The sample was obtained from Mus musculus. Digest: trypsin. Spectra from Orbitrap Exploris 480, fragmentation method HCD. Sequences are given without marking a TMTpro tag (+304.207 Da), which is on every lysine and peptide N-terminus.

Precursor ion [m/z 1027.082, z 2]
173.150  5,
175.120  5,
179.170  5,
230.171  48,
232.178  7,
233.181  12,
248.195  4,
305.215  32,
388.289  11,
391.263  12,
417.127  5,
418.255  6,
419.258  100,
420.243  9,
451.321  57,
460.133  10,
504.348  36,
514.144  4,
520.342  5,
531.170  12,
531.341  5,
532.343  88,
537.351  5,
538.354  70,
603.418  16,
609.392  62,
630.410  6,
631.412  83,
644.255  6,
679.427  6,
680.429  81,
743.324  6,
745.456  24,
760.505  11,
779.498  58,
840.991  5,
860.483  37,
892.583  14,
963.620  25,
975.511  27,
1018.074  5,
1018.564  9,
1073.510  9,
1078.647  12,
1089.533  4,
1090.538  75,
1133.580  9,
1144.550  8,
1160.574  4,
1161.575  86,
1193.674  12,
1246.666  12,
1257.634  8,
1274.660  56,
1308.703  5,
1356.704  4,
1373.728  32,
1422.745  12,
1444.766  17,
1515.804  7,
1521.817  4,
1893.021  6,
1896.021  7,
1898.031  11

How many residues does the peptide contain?
14 amino acid residues.

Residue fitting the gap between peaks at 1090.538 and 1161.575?
The gap amounts to 71.037; the matching residue is alanine (A) at residue mass 71.037.

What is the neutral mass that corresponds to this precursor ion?
Take the m/z, subtract 1.00728, multiply what remains by 2, and you get 2052.149 Da.

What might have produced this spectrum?
NLVNDDDAIVAASK - near certain

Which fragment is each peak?
305.215 [cleaved tag] | 391.263 [a1] | 417.127 [internal DDDA] | 419.258 [b1] | 451.321 [y1] | 460.133 [internal NDDD] | 504.348 [a2] | 520.342 [y2-H2O] | 532.343 [b2] | 538.354 [y2] | 603.418 [a3] | 609.392 [y3] | 631.412 [b3] | 680.429 [y4] | 745.456 [b4] | 779.498 [y5] | 860.483 [b5] | 892.583 [y6] | 963.620 [y7] | 975.511 [b6] | 1018.074 [p-H2O^2] | 1018.564 [p-NH3^2] | 1073.510 [b7-NH3] | 1078.647 [y8] | 1090.538 [b7] | 1133.580 [a8] | 1144.550 [b8-NH3] | 1161.575 [b8] | 1193.674 [y9] | 1246.666 [a9] | 1257.634 [b9-NH3] | 1274.660 [b9] | 1308.703 [y10] | 1356.704 [b10-NH3] | 1373.728 [b10] | 1422.745 [y11] | 1444.766 [b11] | 1515.804 [b12] | 1521.817 [y12]

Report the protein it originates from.
Ubiquitin-protein ligase E3A (Ube3a, O08759), residues 355 to 368.

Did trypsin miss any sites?
None.